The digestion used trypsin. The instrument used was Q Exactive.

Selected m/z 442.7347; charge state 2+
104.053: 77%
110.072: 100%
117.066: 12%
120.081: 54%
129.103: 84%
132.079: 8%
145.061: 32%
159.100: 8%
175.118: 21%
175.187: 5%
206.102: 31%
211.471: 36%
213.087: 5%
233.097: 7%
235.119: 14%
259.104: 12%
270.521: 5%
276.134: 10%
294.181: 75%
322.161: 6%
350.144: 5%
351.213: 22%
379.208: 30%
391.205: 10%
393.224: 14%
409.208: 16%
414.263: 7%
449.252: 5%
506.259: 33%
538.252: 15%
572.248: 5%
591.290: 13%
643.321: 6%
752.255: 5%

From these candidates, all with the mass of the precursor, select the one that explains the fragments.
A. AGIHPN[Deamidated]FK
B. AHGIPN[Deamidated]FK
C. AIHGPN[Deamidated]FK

A, AGIHPN[Deamidated]FK. Matched b and y ion counts: 7 for A, 5 for B and 5 for C.

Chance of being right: 0.98
Peak identities: 294.181 is y(2), 409.208 is y(3), 506.259 is y(4), 643.321 is y(5), 322.161 is y(5)²⁺, 379.208 is b(4), 591.290 is b(6), 129.103 is y(1)-H2O, 351.213 is a(4), 213.087 is int. PN[Deamidated], 235.119 is int. HP, 350.144 is int. HPN[Deamidated], 110.072 is imm H, 120.081 is imm F